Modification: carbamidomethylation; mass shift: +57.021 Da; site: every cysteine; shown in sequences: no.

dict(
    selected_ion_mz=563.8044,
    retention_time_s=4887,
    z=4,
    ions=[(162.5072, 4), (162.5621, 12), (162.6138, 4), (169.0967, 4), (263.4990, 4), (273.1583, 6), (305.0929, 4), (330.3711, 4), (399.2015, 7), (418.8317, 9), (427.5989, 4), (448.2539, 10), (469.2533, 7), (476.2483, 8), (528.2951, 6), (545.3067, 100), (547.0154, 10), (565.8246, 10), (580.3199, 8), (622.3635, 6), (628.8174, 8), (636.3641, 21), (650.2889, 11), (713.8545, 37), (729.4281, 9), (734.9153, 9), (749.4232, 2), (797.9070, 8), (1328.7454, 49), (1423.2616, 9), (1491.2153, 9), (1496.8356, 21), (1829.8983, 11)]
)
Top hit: RDKS(+79.97)PERPPLLGPALPPGFK (good, 90%)
Calculated monoisotopic mass: 2251.1878 Da; Explained intensity: 68%; Backbone bonds with an ion: 6 of 19; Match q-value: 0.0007; Protein match: GPALPP motifs-containing protein 1 (gpalpp1, A0A6P6QA80); Position in protein: 112-131; Measured neutral mass: 2251.188 Da; Order not shown by the fragments: R1-L10, L11-G12, P17-K20
Peak identities:
- 448.2539: y4
- 545.3067: y5
- 273.1583: y5(2+)
- 729.4281: y7
- 628.8174: b10(2+)
- 713.8545: b12(2+)
- 476.2483: b12(3+)
- 797.9070: b14(2+)
- 469.2533: b4-98
- 636.3641: b11-98(2+)
- 1328.7454: b12-98
- 1496.8356: b14-98
- 169.0967: internal PA
- 399.2015: internal PPGF

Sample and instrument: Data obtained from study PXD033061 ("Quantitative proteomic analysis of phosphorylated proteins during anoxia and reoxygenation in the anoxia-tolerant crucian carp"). Taxon: Carassius carassius. Sample details: material: brain; extract: phosphopeptides (TiO2 enrichment). Cleavage enzyme: trypsin. Instrument of acquisition: Q Exactive.